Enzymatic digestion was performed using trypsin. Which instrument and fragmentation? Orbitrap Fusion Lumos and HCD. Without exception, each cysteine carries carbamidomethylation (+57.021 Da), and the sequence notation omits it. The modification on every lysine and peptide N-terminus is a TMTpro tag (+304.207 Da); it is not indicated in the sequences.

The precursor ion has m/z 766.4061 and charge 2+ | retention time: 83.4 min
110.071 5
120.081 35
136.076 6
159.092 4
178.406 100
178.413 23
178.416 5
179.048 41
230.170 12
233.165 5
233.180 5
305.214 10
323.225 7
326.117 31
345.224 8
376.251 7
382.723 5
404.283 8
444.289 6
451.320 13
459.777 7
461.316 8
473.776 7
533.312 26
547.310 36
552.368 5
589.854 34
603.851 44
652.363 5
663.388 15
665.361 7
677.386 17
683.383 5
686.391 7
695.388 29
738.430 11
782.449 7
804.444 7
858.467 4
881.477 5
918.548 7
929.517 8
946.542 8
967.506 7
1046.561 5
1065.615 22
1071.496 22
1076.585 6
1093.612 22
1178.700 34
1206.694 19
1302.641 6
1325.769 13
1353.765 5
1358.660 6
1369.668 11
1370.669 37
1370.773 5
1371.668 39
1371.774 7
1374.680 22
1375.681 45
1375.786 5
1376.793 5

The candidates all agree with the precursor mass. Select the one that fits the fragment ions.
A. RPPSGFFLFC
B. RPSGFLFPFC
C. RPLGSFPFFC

A, which is RPPSGFFLFC. Match counts for b and y ions: 12 for A, 8 for B and 8 for C.

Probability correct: 0.98
Fragment annotation:
179.05	y1
326.12	y2
1071.50	y9
461.32	b1
946.54	b6
473.78	b6++
1093.61	b7
547.31	b7++
1206.69	b8
603.85	b8++
1353.77	b9
677.39	b9++
782.45	b5-NH3
929.52	b6-NH3
1076.59	b7-NH3
918.55	a6
1065.62	a7
1178.70	a8
1325.77	a9
120.08	imm F
305.21	intact tag